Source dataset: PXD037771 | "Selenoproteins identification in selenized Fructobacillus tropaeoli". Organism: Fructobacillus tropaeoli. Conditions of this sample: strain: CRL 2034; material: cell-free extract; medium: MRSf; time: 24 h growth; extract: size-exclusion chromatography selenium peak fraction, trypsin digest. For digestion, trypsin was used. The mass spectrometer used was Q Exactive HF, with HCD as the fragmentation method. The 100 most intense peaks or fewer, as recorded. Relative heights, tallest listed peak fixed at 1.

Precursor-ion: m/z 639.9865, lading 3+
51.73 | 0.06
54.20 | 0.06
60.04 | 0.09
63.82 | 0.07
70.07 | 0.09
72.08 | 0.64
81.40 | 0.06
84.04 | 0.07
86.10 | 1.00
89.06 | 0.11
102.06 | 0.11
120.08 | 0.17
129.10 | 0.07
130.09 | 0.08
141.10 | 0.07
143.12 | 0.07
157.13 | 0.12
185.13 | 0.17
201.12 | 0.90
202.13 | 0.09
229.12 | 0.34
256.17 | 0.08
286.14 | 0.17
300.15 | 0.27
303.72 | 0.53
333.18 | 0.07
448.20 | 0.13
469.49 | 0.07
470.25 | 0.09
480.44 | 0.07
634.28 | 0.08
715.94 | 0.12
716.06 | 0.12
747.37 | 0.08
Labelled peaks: y3 +ADK at 333.18, y4 +D at 448.20, y5 +W at 634.28, y6 +L at 747.37, b2 +DI at 229.12, b3 +A at 300.15, y1-H2O at 129.10, y1-NH3 at 130.09, a2 at 201.12, int IA-CO at 157.13, int IA at 185.13, int AIA at 256.17, int AVD at 286.14, Imm-S at 60.04, Imm-V at 72.08, Imm-E-H2O at 84.04, Imm-L/I at 86.10, Imm-E at 102.06, a2 13C at 202.13
Ranked matches:
* DIAIAVDVASSELWDADK (90%)
Mods: none | Precursor mass error: +0.5 ppm | Matched intensity: 72% | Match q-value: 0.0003 | Measured neutral mass: 1916.938 Da | Residues whose order the peaks leave open: D1-I2, I4-E12, A16-K18